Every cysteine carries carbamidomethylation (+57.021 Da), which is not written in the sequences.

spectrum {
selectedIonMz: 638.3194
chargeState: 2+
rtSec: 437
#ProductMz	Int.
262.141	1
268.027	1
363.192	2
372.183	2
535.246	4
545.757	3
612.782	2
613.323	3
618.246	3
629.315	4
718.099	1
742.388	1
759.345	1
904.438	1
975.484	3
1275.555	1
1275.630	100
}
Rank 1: GKDAYQHLTDK
Chance of being right: 0.99
Mods: none | Theoretical neutral mass: 1274.6255 Da | Precursor mass error: -1.0 ppm | Matched intensity: 17% | Bond coverage: 7 of 10 | From protein: Phospholipid/glycerol acyltransferase (Amuc_0595, B2UPF5) | Organism: Akkermansia muciniphila | Order not shown by the fragments: G1-K2, H7-L8, D10-K11
Labelled peaks:
mz,ion
629.315,p-H2O²⁺
535.246,b5
975.484,y8
613.323,y5
545.757,y9²⁺
363.192,y3
372.183,b4
262.141,y2
904.438,y7

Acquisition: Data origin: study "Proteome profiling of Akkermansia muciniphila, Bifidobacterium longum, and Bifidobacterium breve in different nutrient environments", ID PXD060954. The sample was taken from Akkermansia muciniphila ATCC BAA-835. The sample: strain: ATCC BAA-835; treatment: monoculture; medium: BHI base medium; material: cell pellet; time: 24 h. Proteins were subjected to digestion with trypsin. The peptides were measured on timsTOF Pro.